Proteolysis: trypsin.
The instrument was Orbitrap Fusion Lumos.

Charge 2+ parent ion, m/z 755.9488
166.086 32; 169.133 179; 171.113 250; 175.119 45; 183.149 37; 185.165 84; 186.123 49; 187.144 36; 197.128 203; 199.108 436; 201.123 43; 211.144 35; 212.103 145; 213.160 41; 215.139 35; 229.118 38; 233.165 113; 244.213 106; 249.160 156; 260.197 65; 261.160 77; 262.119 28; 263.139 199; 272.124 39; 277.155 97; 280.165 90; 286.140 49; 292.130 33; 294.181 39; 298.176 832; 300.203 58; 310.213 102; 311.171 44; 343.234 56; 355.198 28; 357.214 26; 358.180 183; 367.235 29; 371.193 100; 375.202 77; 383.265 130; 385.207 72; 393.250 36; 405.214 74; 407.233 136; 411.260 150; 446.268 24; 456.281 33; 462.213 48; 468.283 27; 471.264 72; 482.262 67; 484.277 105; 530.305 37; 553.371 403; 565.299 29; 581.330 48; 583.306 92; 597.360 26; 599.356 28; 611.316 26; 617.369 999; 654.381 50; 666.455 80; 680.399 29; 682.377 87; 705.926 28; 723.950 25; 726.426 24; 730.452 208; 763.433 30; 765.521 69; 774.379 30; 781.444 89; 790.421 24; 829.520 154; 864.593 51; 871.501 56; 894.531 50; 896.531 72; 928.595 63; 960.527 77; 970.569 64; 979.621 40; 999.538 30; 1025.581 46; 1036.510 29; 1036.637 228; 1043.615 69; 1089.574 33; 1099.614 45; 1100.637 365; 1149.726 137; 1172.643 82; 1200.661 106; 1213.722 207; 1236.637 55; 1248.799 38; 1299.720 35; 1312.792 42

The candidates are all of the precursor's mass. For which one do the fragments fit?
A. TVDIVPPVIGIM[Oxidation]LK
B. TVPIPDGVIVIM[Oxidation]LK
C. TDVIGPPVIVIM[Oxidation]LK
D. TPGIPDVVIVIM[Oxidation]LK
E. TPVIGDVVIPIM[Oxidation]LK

TPVIGDVVIPIM[Oxidation]LK, choice E. Count of matched b and y ions: 3 for A, 7 for B, 4 for C, 4 for D and 18 for E.

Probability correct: 99%
Labelled peaks: 260.197: y2 | 407.233: y3 | 617.369: y5 | 730.452: y6 | 829.520: y7 | 928.595: y8 | 1043.615: y9 | 1100.637: y10 | 1213.722: y11 | 1312.792: y12 | 199.108: b2 | 298.176: b3 | 411.260: b4 | 468.283: b5 | 583.306: b6 | 682.377: b7 | 781.444: b8 | 894.531: b9 | 343.234: y3-CH4SO | 553.371: y5-CH4SO | 666.455: y6-CH4SO | 765.521: y7-CH4SO | 864.593: y8-CH4SO | 456.281: y8-NH3^2 | 979.621: y9-CH4SO | 1036.637: y10-CH4SO | 1149.726: y11-CH4SO | 1248.799: y12-CH4SO | 280.165: b3-H2O | 393.250: b4-H2O | 565.299: b6-H2O | 763.433: b8-H2O | 171.113: a2 | 383.265: a4 | 654.381: a7 | 723.950: prec-CH4SO^2 | 169.133: int(PV-CO) | 183.149: int(IP-CO) | 185.165: int(VI-CO) | 197.128: int(PV) | 211.144: int(IP) | 213.160: int(VI) | 272.124: int(GDV) | 286.140: int(IGD) | 310.213: int(PVI) | 358.180: int(PIM[Oxidation]) | 367.235: int(PVIG) | 371.193: int(GDVV) | 385.207: int(VIGD) | 471.264: int(IPIM[Oxidation]) | 482.262: int(PVIGD) | 581.330: int(PVIGDV)
Likely interfering peptide: YLFEGLM[Oxidation]ILQNR, 2+, precursor 756.90. Ions: 175.119: y1 | 277.155: b2 | 530.305: y4 | 790.421: y6 | 960.527: y8 | 1089.574: y9 | 1236.637: y10